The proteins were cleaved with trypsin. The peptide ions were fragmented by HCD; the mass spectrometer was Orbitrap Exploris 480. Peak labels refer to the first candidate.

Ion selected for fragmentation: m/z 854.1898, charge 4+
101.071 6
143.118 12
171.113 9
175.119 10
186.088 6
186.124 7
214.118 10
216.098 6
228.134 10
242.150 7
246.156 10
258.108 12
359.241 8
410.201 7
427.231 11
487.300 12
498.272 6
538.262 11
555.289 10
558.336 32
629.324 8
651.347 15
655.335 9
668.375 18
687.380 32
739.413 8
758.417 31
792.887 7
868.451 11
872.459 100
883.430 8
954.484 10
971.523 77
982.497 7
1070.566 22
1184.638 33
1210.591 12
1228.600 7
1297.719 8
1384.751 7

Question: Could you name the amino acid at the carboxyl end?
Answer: Arginine [R].

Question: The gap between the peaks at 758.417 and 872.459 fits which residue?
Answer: Observed 114.042, residue mass 114.043, matched to asparagine (N).

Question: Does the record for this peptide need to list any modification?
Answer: The answer is no.

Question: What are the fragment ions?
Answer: {"101.07": "Q immonium", "143.12": "a_2", "171.11": "b_2", "175.12": "y_1", "186.09": "int(AN)", "186.12": "int(VN-28)", "214.12": "int(VN)", "216.10": "int(NT)", "228.13": "int(VQ)", "242.15": "b_3", "246.16": "y_2", "258.11": "int(QE)", "359.24": "y_3", "410.20": "b_5-17", "427.23": "b_5", "487.30": "y_4", "538.26": "b_6-17", "555.29": "b_6", "558.34": "y_5", "651.35": "b_7-17", "668.38": "b_7", "687.38": "y_6", "739.41": "b_8", "758.42": "y_7", "868.45": "b_9", "872.46": "y_8", "971.52": "y_9", "1184.64": "y_11", "1210.59": "b_13-18", "1228.60": "b_13", "1297.72": "y_12", "1384.75": "y_13"}

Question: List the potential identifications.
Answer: GIANAQIAECVGTVQEMVNTSINVVNAEAQLAR
Confidence: confident, 99%
Runners-up: n/a

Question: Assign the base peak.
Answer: Peak m/z 872.459 -> y_8: the last 8 residues (NAEAQLAR), charge 1+.

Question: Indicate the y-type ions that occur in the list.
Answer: y1, y2, y3, y4, y5, y6, y7, y8, y9, y11, y12 and y13.

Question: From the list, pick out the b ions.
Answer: b2, b3, b5, b6, b7, b8, b9 and b13.